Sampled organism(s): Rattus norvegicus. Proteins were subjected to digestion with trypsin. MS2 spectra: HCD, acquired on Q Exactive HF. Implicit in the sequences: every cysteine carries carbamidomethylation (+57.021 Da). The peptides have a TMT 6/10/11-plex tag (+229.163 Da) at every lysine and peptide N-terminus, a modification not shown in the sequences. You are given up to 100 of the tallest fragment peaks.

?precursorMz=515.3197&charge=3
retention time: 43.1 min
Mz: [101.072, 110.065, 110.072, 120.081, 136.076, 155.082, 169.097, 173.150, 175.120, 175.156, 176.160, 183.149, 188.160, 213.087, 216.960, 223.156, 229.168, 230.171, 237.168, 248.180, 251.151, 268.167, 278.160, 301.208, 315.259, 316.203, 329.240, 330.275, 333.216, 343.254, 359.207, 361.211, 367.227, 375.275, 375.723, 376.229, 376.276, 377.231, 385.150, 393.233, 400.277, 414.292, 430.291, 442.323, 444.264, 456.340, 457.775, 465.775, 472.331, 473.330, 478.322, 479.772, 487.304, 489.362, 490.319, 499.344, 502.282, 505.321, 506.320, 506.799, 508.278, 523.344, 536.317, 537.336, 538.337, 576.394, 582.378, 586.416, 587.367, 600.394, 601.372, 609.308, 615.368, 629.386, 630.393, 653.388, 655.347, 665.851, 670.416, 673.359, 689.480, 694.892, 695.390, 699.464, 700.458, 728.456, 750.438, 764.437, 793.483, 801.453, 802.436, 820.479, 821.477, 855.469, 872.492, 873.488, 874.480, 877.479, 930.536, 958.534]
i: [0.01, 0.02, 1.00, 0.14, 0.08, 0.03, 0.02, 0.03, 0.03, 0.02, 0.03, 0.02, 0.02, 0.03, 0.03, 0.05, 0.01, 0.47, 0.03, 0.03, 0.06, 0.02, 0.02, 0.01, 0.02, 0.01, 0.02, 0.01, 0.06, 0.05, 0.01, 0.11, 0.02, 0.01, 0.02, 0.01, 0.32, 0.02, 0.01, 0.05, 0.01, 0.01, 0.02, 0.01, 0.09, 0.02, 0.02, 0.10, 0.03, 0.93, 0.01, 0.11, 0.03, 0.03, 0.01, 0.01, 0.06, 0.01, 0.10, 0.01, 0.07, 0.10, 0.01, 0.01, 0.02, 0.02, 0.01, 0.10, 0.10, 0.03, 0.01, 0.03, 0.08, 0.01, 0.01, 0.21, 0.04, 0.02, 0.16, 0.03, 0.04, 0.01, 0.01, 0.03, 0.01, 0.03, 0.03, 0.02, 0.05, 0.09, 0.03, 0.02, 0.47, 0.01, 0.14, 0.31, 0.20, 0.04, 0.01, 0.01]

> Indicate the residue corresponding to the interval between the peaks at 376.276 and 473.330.
The match is proline (P): gap 97.054, residue mass 97.053.

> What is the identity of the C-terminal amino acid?
K, that is, lysine.

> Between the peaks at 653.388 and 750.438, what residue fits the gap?
A residue mass of 97.053, that of proline (P), matches the observed gap of 97.050.

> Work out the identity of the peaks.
{"376.276": "y1 +K", "473.330": "y2 +P", "237.168": "y2 2+", "586.416": "y3 +L", "393.233": "b1 +Y", "506.320": "b2 +I", "653.388": "b3 +F", "750.438": "b4 +P", "821.477": "b5 +A", "958.534": "b6 +H", "479.772": "b6 2+", "536.317": "b7 2+ +L", "478.322": "a2", "793.483": "a5", "930.536": "a6", "169.097": "PA internal", "223.156": "HL-CO internal", "251.151": "HL internal", "110.072": "imm(H)", "120.081": "imm(F)", "136.076": "imm(Y)", "230.171": "whole tag"}

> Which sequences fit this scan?
YIFPAHLPK [0.99]

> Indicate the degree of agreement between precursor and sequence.
The error is +2.9 ppm relative to the theoretical m/z of 515.3182.